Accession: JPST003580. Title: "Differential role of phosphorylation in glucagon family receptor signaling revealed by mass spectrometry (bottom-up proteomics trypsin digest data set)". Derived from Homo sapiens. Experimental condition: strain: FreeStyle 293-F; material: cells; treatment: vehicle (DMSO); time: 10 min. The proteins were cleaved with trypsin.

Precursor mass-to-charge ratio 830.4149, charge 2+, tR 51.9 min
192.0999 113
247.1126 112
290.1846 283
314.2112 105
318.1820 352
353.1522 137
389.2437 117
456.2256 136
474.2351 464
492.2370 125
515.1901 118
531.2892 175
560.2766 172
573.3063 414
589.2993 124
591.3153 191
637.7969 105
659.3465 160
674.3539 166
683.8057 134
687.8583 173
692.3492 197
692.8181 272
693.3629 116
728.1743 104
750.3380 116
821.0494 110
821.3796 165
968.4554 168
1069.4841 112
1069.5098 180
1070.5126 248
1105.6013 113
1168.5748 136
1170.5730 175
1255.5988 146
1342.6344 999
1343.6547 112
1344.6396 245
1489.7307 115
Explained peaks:
821.3796 y7
1069.4841 y9
1255.5988 y11
1342.6344 y12
1489.7307 y13
318.1820 b2
492.2370 b4
591.3153 b5
692.3492 b6
968.4554 b8
1069.5098 b9
1168.5748 b10
474.2351 b4-H2O
573.3063 b5-H2O
674.3539 b6-H2O
290.1846 a2
Shortlist:
- [Carbamidomethyl]-LFSSVTFETVEESK 0.85
Formula: C74H114N16O27; Precursor error: +6.8 ppm; Intensity explained: 55%; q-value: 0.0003; From protein: Exportin-5 (XPO5, Q9HAV4); Residues: 577-590; Precursor neutral mass: 1658.815 Da